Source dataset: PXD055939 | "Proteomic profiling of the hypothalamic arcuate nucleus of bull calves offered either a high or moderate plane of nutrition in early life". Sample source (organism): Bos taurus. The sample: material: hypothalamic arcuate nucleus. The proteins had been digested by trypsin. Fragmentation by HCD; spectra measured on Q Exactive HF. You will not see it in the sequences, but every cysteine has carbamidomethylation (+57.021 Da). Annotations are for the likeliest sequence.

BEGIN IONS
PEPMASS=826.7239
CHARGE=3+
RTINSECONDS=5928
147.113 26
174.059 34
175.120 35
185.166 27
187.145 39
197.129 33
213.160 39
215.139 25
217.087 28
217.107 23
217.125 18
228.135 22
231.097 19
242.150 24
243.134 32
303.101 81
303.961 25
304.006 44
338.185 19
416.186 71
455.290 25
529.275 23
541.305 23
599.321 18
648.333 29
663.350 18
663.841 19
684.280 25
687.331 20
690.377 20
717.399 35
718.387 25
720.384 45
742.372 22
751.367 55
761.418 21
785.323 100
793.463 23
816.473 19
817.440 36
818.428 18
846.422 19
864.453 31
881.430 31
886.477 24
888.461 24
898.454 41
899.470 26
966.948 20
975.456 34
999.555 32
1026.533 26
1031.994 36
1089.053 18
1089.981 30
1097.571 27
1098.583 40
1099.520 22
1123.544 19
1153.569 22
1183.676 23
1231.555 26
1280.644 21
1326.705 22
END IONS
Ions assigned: y1 +R at 175.120, y5 at 684.280, y6 +T at 785.323, y15++ at 881.430, y17++ +ST at 975.456, y18++ +L at 1031.994, b1 +[Acetyl]-M at 174.059, b2 +E at 303.101, b3 +L at 416.186, b4 +L at 529.275, b11 at 1280.644, y17-NH3++ at 966.948, internal HSI at 338.185, internal PHSIEV at 663.350
Candidates:
- [Acetyl]-MELLSTPHSIEVSNITCDSFR | 90%
Elemental formula: C105H168N28O37S2; Theoretical neutral mass: 2477.1567 Da; Bonds covered: 9 of 20; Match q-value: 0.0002; From protein: Phytanoyl-CoA hydroxylase-interacting protein (PHYHIP, Q0VD34); Protein positions: 1-21; Protein's organism: Bos taurus; Residues the ladder does not order: S5-T6, P7-E11, V12-I15, C17-F20